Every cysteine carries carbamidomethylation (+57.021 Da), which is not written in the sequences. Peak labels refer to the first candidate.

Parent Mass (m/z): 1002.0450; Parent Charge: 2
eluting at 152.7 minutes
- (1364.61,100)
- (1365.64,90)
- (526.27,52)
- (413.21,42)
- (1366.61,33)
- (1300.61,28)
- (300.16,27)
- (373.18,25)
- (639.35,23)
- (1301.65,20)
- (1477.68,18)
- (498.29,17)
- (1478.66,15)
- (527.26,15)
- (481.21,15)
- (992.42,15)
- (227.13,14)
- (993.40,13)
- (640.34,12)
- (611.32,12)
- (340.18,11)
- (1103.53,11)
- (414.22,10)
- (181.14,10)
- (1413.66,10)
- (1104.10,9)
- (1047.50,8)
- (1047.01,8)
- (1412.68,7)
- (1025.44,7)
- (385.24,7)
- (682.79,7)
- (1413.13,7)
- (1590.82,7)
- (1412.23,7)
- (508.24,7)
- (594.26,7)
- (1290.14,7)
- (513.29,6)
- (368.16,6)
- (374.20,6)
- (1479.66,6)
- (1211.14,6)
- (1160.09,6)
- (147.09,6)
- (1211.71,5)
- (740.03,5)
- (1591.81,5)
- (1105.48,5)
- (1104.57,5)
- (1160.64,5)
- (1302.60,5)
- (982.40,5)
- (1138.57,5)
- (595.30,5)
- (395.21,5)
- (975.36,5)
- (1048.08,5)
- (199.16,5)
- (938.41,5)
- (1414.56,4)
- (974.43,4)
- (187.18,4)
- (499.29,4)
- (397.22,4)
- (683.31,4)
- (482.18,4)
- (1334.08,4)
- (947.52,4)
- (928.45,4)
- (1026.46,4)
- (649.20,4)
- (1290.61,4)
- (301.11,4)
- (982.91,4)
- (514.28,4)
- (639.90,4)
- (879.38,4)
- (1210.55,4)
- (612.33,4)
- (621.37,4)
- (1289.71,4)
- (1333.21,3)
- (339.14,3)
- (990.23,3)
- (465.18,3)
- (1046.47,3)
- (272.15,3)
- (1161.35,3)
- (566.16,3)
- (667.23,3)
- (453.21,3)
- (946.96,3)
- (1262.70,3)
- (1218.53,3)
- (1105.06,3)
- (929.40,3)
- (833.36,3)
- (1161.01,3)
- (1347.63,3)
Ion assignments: {"y1": 147.09, "y3": 373.18, "y8": 938.41, "y9": 1025.44, "y9(2+)": 513.29, "y10": 1138.57, "y12": 1364.61, "y12(2+)": 682.79, "y13": 1477.68, "y14": 1590.82, "b3": 300.16, "b4": 413.21, "b5": 526.27, "b6": 639.35, "y12-NH3": 1347.63, "b4-H2O": 395.21, "b5-H2O": 508.24, "b6-H2O": 621.37, "b10-H2O": 1047.50, "a3": 272.15, "a4": 385.24, "a5": 498.29, "a6": 611.32, "y3+i": 374.20, "b4+i": 414.22, "b5+i": 527.26, "y9+i": 1026.46, "y12+i": 1365.64, "y13+i": 1478.66, "y14+i": 1591.81}
Top hit: GEILLLPELSFM(+15.99)TGIPEK
How sure: confident, 99%
Molecular formula: C92H151N19O28S
Mass error: +2.9 ppm
Backbone bonds with an ion: 9 of 17
Protein: Piwi-like protein 2 (Piwil2, Q8CDG1)
Protein positions: 487-504
Species: Mus musculus
Observed mass: 2002.075 Da
Order not fixed by the main ion series: G1-I3, P7-E8, F11-I15, P16-E17

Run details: The sample was prepared from Mus musculus. For digestion, trypsin was used. Instrument: Orbitrap Fusion Lumos; fragmentation: HCD. MS2 resolution: low (0.5 m/z tolerance).